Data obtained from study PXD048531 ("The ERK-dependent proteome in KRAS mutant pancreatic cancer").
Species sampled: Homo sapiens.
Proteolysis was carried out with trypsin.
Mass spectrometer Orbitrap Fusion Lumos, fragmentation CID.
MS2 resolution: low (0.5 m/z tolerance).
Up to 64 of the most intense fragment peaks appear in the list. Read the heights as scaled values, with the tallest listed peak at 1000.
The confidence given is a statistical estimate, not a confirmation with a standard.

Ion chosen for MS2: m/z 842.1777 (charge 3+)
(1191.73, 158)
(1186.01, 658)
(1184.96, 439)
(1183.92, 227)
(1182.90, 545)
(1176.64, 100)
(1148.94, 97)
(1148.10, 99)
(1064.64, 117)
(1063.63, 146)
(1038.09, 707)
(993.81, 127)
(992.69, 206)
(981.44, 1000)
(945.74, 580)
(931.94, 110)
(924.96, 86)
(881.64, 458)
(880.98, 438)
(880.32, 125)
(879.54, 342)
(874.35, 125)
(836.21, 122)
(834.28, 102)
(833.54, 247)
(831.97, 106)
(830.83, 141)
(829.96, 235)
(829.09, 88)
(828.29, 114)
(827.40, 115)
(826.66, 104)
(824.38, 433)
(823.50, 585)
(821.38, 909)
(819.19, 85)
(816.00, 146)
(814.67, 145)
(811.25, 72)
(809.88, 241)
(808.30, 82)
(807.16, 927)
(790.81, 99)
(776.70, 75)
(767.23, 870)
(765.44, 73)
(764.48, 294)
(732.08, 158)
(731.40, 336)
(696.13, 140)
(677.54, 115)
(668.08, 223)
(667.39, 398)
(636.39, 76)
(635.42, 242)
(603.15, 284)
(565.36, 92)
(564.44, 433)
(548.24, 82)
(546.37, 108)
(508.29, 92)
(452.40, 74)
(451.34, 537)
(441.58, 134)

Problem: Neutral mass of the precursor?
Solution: Applying (m/z − 1.00728) × 3 yields 2523.511 Da.

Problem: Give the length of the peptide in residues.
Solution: It has 16 residues.

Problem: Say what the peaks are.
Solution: {"451.34": "y1 +K(tmtpro)", "564.44": "y2 +L", "635.42": "y3 +A", "764.48": "y4 +E", "879.54": "y5 +D", "992.69": "y6 +L", "1063.63": "y7 +A", "1191.73": "y9 +GA", "881.64": "b3 +(tmtpro)-SGK(tmtpro)", "441.58": "b3 2+", "603.15": "b6 2+ +PIL", "667.39": "b7 2+ +E", "696.13": "b8 2+ +G", "731.40": "b9 2+ +A", "767.23": "b10 2+ +A", "823.50": "b11 2+ +L", "880.98": "b12 2+ +D", "945.74": "b13 2+ +E", "981.44": "b14 2+ +A", "1038.09": "b15 2+ +L", "814.67": "b11-H2O 2+", "546.37": "y2-H2O or b5 2+", "836.21": "p-H2O 3+", "452.40": "y1 isotope", "565.36": "y2 isotope", "636.39": "y3 isotope", "765.44": "y4 isotope", "993.81": "y6 isotope", "1064.64": "y7 isotope"}

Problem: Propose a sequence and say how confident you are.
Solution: (tmtpro)-SGK(tmtpro)PILEGAALDEALK(tmtpro) [0.99]